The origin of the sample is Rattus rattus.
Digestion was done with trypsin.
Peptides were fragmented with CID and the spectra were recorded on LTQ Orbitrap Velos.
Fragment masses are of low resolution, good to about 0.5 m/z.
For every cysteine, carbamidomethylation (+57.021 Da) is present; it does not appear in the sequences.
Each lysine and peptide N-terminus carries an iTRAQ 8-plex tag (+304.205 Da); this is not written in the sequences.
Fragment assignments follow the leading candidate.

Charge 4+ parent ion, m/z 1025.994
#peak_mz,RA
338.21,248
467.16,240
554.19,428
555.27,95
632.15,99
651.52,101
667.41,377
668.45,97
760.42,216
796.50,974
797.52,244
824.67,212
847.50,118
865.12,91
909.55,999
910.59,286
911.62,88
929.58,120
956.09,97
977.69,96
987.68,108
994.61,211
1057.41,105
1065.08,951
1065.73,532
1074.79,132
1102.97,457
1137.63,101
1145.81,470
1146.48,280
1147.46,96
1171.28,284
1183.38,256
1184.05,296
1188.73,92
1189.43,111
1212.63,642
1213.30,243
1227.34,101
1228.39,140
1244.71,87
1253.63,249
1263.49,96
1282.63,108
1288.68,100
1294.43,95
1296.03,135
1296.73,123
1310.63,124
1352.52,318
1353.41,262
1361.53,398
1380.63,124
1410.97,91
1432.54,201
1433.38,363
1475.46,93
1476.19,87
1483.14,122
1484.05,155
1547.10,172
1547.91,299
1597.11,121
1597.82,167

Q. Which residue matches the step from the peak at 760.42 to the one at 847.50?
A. The step is 87.08; serine (S) has residue mass 87.03 and matches it.

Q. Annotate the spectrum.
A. 338.21 -> y2, 467.16 -> y3, 554.19 -> y4, 555.27 -> y4+i, 667.41 -> y5, 668.45 -> y5+i, 760.42 -> b5, 796.50 -> y6, 797.52 -> y6+i, 824.67 -> y13^2, 847.50 -> b6, 909.55 -> y7, 910.59 -> y7+i, 977.69 -> b16^2, 994.61 -> b7 or y16^2, 1057.41 -> b17^2, 1065.73 -> y17-H2O^2, 1074.79 -> y17^2, 1171.28 -> b19^2, 1188.73 -> y19^2, 1296.03 -> b21^2, 1352.52 -> b22^2, 1361.53 -> y22^2, 1380.63 -> b11 or y11-NH3, 1410.97 -> y23^2, 1475.46 -> y24^2, 1483.14 -> b24^2, 1597.11 -> b26^2

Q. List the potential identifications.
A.
#1 AAAEISM(+15.99)GTEVSEEDICNILHLCTQVIEISEYR, 99%

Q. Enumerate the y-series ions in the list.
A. y2, y3, y4, y5, y6, y7, y13, y17, y19, y22, y23 and y24.

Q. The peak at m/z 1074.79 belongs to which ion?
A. m/z 1074.79, ion y17^2, the last 17 residues (CNILHLCTQVIEISEYR), charge 2+.

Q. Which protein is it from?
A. Nucleolar protein 58 (Nop58, Q9QZ86, Rattus norvegicus), residues 236 to 268.

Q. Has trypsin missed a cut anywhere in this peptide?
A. None present.